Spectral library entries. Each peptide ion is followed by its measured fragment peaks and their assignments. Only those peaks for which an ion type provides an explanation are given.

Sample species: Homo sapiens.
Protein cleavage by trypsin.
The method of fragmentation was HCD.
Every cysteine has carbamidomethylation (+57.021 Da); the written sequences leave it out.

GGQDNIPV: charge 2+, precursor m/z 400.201
101.071 8 Q immonium
115.050 5 b2
118.086 4 y1
215.138 100 y2
243.108 4 b3
340.124 3 b4-H2O
341.109 4 b4-NH3
343.161 2 int(DNI)
358.135 6 b4
455.147 6 b5-NH3
471.217 3 int(QDNI)
472.176 6 b5
557.267 2 a6
568.234 12 b6-NH3
585.262 7 b6
Assignment confidence: almost certain

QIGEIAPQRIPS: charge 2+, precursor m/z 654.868
101.071 12 a1
102.055 15 E immonium
159.077 6 int(GE-CO)
187.071 49 int(GE)
203.103 31 y2
214.155 52 a2
224.139 10 b2-H2O
225.123 7 b2-NH3
242.150 17 b2
300.155 18 int(IGE)
349.204 8 y6++
371.193 6 int(GEIA)
410.203 12 b4-H2O
411.186 19 b4-NH3
428.212 11 b4
453.255 7 int(APQR)
472.285 6 y4
488.274 14 b9-H2O++
523.282 5 b5-H2O
524.271 10 b5-NH3
544.813 9 b10-H2O++
594.320 10 b6-H2O
595.311 6 b6-NH3
645.863 54 precursor-H2O++
697.399 100 y6
768.434 61 y7
881.532 28 y8
976.510 8 b9-NH3
1067.582 83 y10
1089.592 5 b10-NH3
Assignment confidence: almost certain

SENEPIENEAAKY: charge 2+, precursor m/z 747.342
102.056 10 E immonium
136.076 10 Y immonium
189.087 36 a2
199.071 7 b2-H2O
217.082 42 b2
254.112 21 int(EAA-H2O)
272.124 18 int(EAA)
310.176 16 y2
313.114 7 b3-H2O
315.130 7 int(NEA)
331.124 31 b3
340.187 11 int(EPI)
381.214 7 y3
386.168 7 int(NEAA)
432.170 8 a4
443.142 10 b4-NH3
452.251 7 y4
460.165 16 b4
517.759 26 y9++
581.294 7 y5
583.272 12 int(PIENE)
654.308 15 int(PIENEA)
695.329 12 y6
824.379 24 y7
937.461 8 y8
1034.514 100 y9
1163.545 6 y10
1277.581 12 y11
Assignment confidence: almost certain

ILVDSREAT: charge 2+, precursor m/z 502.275
102.055 1 y1-H2O
120.066 3 y1
185.165 7 int(LV-CO)
199.180 84 a2
213.160 3 int(LV)
227.175 42 b2
389.191 1 y7++
444.219 2 int(SREA)
458.237 1 y4-H2O
476.244 1 y4
545.270 2 y5-H2O
563.278 55 y5
678.305 43 y6
759.362 3 y7-H2O
777.373 100 y7
813.443 1 b7
872.444 1 y8-H2O
890.456 27 y8
Assignment confidence: almost certain